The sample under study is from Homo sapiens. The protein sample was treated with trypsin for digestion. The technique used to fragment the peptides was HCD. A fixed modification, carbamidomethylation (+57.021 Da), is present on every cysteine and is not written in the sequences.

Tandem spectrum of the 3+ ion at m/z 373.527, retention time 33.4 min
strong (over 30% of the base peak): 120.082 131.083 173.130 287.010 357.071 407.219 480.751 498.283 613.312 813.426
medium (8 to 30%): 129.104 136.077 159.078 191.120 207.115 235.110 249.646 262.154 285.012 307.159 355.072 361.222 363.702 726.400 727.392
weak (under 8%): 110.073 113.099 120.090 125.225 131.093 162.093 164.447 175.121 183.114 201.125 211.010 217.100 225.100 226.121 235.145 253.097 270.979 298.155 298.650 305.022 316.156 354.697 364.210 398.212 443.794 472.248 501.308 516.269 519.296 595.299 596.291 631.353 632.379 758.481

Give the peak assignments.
{"110.073": "imm. H", "120.082": "imm. F", "131.083": "a2+", "159.078": "b2+", "173.130": "int SI-CO", "175.121": "y1+", "183.114": "int SI-H2O", "201.125": "int SI", "207.115": "int FS-CO", "217.100": "int FS-H2O", "225.100": "int N[+0.9840]H-CO", "235.110": "int FS", "249.646": "y4++", "253.097": "int N[+0.9840]H", "262.154": "y2+", "298.155": "y5-H2O++", "298.650": "y5-NH3++", "307.159": "y5++", "316.156": "int SIN[+0.9840]", "354.697": "y6-H2O++", "361.222": "y3+", "363.702": "y6++", "398.212": "y7-H2O++", "407.219": "y7++", "480.751": "y8++", "498.283": "y4+", "516.269": "y9++", "595.299": "y5-H2O+", "596.291": "y5-NH3+", "613.312": "y5+", "726.400": "y6+", "813.426": "y7+"}

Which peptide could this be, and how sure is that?
SAFSIN[+0.9840]HVSR
Est. probability: 0.99

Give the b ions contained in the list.
b2.

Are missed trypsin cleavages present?
Zero.

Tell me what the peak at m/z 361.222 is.
The ion observed at m/z 361.222 is y3+. It represents the last 3 residues (VSR), charge 1+.

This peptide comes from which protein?
SUN domain-containing protein 1 (SUN1, O94901), residues 100 to 109.